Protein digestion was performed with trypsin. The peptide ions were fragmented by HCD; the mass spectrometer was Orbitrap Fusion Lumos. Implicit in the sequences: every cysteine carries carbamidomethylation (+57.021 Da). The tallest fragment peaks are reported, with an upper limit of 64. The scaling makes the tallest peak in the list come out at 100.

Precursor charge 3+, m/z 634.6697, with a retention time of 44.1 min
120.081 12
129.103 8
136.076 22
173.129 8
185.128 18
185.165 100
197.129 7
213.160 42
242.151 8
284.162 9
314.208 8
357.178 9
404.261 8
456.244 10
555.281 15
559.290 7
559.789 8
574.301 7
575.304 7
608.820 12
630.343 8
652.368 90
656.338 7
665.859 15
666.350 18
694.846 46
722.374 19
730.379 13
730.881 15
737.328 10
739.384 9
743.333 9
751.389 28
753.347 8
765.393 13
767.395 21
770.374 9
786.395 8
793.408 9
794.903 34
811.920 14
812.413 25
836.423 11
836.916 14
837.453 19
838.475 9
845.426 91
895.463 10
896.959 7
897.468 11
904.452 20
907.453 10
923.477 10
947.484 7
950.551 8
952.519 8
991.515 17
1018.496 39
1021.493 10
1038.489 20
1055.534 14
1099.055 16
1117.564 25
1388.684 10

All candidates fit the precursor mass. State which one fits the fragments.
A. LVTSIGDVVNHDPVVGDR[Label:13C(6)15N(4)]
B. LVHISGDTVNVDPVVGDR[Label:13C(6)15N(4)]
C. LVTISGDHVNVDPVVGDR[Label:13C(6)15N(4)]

Option A. The b and y ions that match come to 17 for A, 8 for B and 12 for C.

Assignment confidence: high
Interpreted peaks: y(1) 185.128, y(3) 357.178, y(4) 456.244, y(6) 652.368, y(7) 767.395, y(8) 904.452, y(9) 1018.496, y(10) 1117.564, y(10)++ 559.290, y(11)++ 608.820, y(13) 1388.684, y(13)++ 694.846, y(14)++ 751.389, y(15)++ 794.903, y(16)++ 845.426, b(2) 213.160, b(3) 314.208, y(15)-NH3++ 786.395, y(16)-H2O++ 836.423, y(16)-NH3++ 836.916, a(2) 185.165, int PV 197.129, y(10)++ iso1 559.789